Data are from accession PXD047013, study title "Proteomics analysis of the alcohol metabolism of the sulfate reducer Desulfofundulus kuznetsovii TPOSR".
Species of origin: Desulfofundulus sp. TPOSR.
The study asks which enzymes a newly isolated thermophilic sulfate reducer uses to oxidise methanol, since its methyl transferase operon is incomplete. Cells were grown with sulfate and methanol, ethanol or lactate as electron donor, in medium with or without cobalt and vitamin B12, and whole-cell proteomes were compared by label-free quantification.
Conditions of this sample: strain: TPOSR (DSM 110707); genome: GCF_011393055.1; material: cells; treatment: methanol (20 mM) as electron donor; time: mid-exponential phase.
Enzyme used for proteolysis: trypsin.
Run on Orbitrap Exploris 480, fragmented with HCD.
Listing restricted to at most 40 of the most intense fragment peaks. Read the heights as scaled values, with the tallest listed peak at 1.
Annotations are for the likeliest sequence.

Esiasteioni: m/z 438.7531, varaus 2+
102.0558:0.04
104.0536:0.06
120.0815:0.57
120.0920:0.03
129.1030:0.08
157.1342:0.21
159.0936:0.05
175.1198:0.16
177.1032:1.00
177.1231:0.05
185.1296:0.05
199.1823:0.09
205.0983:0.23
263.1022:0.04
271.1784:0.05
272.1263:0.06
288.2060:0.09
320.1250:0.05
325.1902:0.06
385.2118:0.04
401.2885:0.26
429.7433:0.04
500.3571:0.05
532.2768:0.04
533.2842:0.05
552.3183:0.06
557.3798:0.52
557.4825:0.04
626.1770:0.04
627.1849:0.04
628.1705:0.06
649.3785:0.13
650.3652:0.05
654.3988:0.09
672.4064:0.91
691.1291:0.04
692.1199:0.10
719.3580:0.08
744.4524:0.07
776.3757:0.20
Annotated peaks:
a2 177.1032
y6 672.4064
immonium F 120.0815
y5 557.3798
y3 401.2885
b2 205.0983
y1 175.1198
y2 288.2060
y6-H2O 654.3988
DGV internal 272.1263
y4 500.3571
y2-NH3 271.1784
b3 320.1250
FD internal 263.1022
precursor-H2O++ 429.7433
DGVI internal 385.2118
Rank 1: GFDGVIIR, very high, 99%
PTMs: none | Elemental formula: C40H65N11O11 | Monoisotopic mass: 875.4865 Da | Mass error: +5.9 ppm | Share of listed intensity explained: 71% | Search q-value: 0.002 | Neutral mass: 875.492 Da | Termini: one end was not made by the enzyme